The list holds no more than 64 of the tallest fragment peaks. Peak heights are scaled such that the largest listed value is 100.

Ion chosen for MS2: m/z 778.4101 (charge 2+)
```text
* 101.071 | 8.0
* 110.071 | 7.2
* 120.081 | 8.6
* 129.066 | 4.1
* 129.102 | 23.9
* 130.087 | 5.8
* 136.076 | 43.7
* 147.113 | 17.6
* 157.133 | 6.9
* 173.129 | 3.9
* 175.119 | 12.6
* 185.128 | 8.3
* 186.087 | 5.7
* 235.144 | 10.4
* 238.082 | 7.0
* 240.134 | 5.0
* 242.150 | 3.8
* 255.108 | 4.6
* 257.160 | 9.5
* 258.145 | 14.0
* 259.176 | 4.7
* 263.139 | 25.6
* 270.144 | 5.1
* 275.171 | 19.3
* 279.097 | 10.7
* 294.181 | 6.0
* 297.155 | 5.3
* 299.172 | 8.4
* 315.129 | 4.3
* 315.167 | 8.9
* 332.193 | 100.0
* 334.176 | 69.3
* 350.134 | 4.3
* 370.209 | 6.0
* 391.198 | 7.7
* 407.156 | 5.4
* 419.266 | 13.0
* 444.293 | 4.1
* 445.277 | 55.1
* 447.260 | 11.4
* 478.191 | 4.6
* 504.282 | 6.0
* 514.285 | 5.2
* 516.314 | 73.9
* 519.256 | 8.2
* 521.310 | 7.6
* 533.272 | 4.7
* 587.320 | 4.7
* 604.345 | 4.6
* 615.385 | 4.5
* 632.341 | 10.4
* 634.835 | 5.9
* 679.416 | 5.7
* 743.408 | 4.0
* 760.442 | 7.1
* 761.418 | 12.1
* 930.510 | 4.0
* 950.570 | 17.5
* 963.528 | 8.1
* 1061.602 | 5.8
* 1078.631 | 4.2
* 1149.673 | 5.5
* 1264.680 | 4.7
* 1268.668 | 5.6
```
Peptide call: GAYDAQGTLSK[+57.0215]IFK
Confidence: moderate, 70%
Other candidates: something unlisted (very weak, 30%)
Fragment matches: 147.113 is y_1+ | 294.181 is y_2+ | 679.416 is y_5+ | 950.570 is y_8+ | 1078.631 is y_9+ | 1149.673 is y_10+ | 1264.680 is y_11+ | 129.066 is b_2+ | 407.156 is b_4+ | 478.191 is b_5+ | 129.102 is y_1-H2O+ | 130.087 is y_1-NH3+ | 1061.602 is y_9-NH3+ | 101.071 is a_2+ | 120.081 is immonium F | 136.076 is immonium Y

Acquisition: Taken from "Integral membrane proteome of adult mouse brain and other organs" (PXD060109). The sample originates from Mus musculus. The enzyme used for digestion was trypsin.